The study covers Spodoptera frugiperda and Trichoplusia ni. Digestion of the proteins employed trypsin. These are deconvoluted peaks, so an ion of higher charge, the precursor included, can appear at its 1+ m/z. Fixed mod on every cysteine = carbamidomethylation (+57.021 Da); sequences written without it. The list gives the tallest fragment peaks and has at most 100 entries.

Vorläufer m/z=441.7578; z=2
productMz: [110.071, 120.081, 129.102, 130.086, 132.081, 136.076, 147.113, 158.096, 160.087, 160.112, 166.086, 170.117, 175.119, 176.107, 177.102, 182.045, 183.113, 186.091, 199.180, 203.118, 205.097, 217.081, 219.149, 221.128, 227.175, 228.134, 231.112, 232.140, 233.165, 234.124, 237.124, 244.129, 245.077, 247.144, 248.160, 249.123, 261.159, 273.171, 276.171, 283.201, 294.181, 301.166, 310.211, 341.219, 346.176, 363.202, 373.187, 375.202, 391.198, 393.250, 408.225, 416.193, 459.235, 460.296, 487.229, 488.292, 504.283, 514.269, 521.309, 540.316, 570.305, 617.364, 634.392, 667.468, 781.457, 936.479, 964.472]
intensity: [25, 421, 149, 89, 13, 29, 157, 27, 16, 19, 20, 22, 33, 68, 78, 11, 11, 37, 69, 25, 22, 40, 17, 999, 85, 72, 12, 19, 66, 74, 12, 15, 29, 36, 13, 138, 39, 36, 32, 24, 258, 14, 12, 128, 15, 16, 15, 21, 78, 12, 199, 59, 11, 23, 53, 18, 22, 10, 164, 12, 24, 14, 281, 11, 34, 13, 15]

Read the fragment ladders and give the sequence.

The neutral mass of the precursor (m/z 441.7578, 2+) is 881.501 Da.

y ladder as read from the C-terminus, with water plus a proton (19.018) as the base:
y1 147.113: +128.095 = K
y2 294.181: +147.068 = F
y3 408.225: +114.044 = N
y4 521.309: +113.084 = L/I
y5 634.392: +113.083 = L/I
y6 781.457: +147.065 = F
MH+ - last y ion: 101.05 = T

Match = TFLLNFK, mass (calc.) = 881.501 Da. Note that the steps do not separate L from I.

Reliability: secure, 99%
Peak annotations: 147.113 = y1; 294.181 = y2; 408.225 = y3; 521.309 = y4; 261.159 = y4^2+; 634.392 = y5; 781.457 = y6; 249.123 = b2; 129.102 = y1-18; 130.086 = y1-17; 276.171 = y2-18; 391.198 = y3-17; 504.283 = y4-17; 617.364 = y5-17; 231.112 = b2-18; 221.128 = a2; 199.180 = internal LL-28; 227.175 = internal LL; 228.134 = internal LN; 341.219 = internal LLN; 375.202 = internal LNF; 120.081 = F immonium